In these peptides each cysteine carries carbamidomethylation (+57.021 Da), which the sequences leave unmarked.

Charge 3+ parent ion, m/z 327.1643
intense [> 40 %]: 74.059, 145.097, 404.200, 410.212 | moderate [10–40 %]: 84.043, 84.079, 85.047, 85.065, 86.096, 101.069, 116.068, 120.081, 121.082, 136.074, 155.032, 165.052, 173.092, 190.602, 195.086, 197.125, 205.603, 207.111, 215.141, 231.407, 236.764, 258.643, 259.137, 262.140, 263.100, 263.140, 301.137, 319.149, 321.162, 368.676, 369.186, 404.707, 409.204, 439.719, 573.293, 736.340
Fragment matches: 74.06 (a(1)), 120.08 (F immonium), 136.07 (Y immonium), 145.10 (a(2)), 173.09 (b(2)), 195.09 (int GH), 301.14 (b(6) 2+), 321.16 (p-H2O 3+), 368.68 (y(6) 2+), 404.20 (y(7) 2+), 439.72 (y(8) 2+), 573.29 (y(5)), 736.34 (y(6))
Best hit: TAAYGHFGR (confidence 98%)
Formula: C44H62N14O12
Intensity explained: 47%
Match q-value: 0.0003

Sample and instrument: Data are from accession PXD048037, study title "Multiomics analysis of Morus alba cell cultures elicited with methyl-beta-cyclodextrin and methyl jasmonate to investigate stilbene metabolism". Organism(s): Morus alba. The peptides result from digestion with trypsin. Run on 6550 iFunnel Q-TOF LC/MS, fragmented with CID.